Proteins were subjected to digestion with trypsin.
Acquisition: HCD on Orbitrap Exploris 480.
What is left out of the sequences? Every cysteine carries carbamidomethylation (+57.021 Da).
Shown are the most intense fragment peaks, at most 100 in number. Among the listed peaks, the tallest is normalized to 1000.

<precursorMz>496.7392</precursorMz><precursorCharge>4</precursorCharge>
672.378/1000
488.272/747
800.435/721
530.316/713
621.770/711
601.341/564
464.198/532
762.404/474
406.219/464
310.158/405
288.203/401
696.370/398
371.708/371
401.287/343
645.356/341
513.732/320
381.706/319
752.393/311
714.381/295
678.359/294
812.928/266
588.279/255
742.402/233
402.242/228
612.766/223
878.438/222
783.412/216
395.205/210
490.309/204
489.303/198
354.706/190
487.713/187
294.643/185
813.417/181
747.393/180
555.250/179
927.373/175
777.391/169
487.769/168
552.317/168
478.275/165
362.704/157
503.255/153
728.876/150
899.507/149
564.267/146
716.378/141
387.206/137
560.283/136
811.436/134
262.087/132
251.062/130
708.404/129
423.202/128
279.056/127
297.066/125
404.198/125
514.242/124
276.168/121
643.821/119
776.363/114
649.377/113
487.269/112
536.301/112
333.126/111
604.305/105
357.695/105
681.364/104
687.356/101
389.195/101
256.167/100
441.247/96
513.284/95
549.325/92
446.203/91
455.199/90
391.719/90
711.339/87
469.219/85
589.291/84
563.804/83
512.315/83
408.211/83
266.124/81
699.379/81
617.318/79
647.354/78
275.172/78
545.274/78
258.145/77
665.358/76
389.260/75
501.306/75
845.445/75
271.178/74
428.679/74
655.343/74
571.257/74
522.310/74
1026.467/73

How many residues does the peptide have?
A total of 18 residues.

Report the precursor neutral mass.
That works out to 1982.928 Da: (m/z − 1.00728) × 4.

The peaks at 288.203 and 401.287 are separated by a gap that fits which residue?
The separation is 113.084, consistent with leucine or isoleucine (L/I) at residue mass 113.084.

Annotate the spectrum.
621.770 b12++; 464.198 b9++; 288.203 y2; 371.708 y6++; 401.287 y3; 645.356 y5; 513.732 b10++; 742.402 y6; 612.766 b12-H2O++; 555.250 b11-H2O++; 362.704 y6-H2O++; 643.821 y12++; 455.199 b9-H2O++; 512.315 y4-H2O; 271.178 y2-NH3; 428.679 b8++; 1026.467 b10

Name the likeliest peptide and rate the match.
#1 SDSHDRGTAVTDPDELIR: 99%

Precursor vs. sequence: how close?
The deviation from the calculated m/z of 496.7396 is -0.8 ppm.

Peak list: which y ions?
y2, y3, y5, y6 and y12.

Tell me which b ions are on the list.
b8, b9, b10 and b12.